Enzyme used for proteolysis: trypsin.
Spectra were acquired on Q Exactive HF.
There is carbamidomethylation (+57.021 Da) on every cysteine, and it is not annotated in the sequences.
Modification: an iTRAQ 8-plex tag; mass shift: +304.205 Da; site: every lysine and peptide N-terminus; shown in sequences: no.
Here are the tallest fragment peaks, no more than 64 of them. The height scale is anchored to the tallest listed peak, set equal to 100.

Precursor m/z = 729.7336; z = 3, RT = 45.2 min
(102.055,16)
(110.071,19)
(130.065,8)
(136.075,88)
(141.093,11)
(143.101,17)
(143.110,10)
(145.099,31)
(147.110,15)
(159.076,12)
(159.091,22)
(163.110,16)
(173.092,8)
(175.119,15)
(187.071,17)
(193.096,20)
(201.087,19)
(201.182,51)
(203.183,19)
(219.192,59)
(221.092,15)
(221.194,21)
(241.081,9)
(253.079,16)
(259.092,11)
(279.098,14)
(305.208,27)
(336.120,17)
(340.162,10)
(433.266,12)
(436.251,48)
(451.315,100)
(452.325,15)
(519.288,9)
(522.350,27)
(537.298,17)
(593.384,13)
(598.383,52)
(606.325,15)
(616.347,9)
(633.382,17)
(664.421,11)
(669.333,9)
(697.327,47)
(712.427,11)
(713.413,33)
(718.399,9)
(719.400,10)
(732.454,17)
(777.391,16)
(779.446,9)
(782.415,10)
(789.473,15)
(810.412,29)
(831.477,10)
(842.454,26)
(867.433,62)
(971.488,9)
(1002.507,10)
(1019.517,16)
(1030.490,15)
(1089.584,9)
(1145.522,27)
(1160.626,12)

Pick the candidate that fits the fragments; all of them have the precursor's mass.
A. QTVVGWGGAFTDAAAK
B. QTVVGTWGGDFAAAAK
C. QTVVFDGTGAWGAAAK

Best fit: A
The counts of b and y ions that match are 11 for A, 8 for B and 7 for C.

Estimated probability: 99%
Peak assignments: 159.091 = immonium W, 305.208 = cleaved tag, 433.266 = b1, 451.315 = y1, 522.350 = y2, 593.384 = y3, 616.347 = b3-NH3, 633.382 = b3, 664.421 = y4, 732.454 = b4, 779.446 = y5, 789.473 = b5, 1089.584 = b8, 1160.626 = b9